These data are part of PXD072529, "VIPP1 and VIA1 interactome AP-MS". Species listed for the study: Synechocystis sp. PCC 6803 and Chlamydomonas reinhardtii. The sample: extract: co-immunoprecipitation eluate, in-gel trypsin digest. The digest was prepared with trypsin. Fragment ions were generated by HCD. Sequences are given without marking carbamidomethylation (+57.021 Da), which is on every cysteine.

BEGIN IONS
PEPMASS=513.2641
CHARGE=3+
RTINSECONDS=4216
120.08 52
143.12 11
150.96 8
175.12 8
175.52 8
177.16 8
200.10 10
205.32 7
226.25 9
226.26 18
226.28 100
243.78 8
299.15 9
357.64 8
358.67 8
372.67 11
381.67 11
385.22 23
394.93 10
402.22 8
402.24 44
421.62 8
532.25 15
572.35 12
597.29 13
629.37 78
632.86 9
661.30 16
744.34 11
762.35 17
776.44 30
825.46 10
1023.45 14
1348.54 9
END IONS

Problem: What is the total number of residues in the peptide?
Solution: The peptide has 14 residues.

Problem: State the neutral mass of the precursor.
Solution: The expression (m/z − 1.00728) × 3 evaluates to 1536.770 Da.

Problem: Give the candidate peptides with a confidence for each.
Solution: RLDM[Oxidation]ETFGGLGGLR
Estimated confidence: near certain, 99%

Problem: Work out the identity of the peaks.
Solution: 120.08 is imm. F, 175.12 is y1+, 372.67 is b6-H2O++, 381.67 is b6++, 385.22 is b3+, 402.24 is y4+, 532.25 is b4+, 572.35 is y6+, 597.29 is b5-CH4SO+, 629.37 is y7+, 661.30 is b5+, 744.34 is b6-H2O+, 762.35 is b6+, 776.44 is y8+, 1023.45 is b9+

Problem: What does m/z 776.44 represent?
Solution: m/z 776.44 is y8+: the last 8 residues (FGGLGGLR), charge 1+.

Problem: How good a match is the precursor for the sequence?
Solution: Calc. m/z 513.2646, error -0.9 ppm.